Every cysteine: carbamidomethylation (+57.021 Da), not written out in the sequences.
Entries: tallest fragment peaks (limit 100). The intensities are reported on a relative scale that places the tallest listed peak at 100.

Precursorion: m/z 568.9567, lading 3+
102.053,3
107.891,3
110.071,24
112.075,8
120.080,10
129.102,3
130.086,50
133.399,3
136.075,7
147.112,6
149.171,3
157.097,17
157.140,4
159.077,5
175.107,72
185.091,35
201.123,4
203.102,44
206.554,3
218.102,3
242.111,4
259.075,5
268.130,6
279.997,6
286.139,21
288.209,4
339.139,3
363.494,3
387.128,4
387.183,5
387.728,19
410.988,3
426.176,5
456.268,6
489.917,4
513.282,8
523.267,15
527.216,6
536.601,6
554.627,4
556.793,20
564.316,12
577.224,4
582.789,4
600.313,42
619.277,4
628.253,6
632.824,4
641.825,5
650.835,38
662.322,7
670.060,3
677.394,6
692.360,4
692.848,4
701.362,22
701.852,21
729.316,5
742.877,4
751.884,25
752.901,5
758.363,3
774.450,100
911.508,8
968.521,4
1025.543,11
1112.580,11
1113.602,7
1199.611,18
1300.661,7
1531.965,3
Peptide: TTTTTSSGGHPLEFLR
Posterior probability: 99%
Alternative assignments: -
Elemental formula: C73H117N21O26
Backbone bonds with an ion: 11 of 15
From protein: UV excision repair protein RAD23 homolog B (RAD23B, P54727)
Protein positions: 265-280
Species: Homo sapiens
Stretches of unproven order: E13-R16
Interpreted peaks: 102.053 = Imm-E, 110.071 = Imm-H, 120.080 = Imm-F, 175.107 = a2, 185.091 = b2-H2O, 203.102 = b2, 286.139 = b3-H2O, 339.139 = internal-SGGH, 387.183 = b4-H2O, 387.728 = y6^2+, 513.282 = y9^2+, 556.793 = y10^2+, 564.316 = y4, 600.313 = y11^2+, 641.825 = y12-H2O^2+, 650.835 = y12^2+, 677.394 = y5, 692.360 = y13-H2O^2+, 692.848 = y13-NH3^2+, 701.362 = y13^2+, 742.877 = y14-H2O^2+, 751.884 = y14^2+, 774.450 = y6, 911.508 = y7, 968.521 = y8, 1025.543 = y9, 1112.580 = y10, 1199.611 = y11, 1300.661 = y12

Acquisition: The sample was sourced from Homo sapiens. The experiment used HCD for fragmentation.